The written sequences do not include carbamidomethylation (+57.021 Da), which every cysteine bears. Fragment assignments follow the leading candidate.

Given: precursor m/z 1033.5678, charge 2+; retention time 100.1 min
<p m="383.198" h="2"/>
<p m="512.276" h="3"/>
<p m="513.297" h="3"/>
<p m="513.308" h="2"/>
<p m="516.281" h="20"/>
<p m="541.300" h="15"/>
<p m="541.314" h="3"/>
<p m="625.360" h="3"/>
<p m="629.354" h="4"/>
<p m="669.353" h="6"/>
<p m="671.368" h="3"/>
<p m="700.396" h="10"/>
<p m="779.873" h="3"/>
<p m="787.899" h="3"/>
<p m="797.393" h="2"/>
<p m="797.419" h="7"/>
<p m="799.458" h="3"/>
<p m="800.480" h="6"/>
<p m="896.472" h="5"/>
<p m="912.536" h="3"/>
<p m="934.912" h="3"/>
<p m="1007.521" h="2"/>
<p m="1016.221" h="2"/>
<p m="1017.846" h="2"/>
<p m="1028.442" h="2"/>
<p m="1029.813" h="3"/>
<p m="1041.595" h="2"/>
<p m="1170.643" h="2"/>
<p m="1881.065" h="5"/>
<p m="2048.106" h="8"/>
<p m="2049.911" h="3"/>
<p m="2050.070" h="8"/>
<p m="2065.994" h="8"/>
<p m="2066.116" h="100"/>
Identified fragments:
y5: 516.281
b5: 541.300
y6: 629.354
b6: 669.353
y7: 700.396
b7: 797.419
y8: 799.458
b8: 896.472
y9: 912.536
b9-18: 1007.521
y10: 1041.595
y11: 1170.643
parent: 2066.116
Candidate peptides:
- GEQLLQQVEEIVALSGQPK (prob. 99%)
Modified residues: none
Molecular formula: C90H152N24O31
Calculated mass: 2065.1055 Da
Precursor error: +7.5 ppm
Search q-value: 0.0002
Neutral mass: 2065.121 Da
Residues the ladder does not order: G1-L5, S15-K19

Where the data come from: Digest: trypsin. Instrument used: timsTOF HT.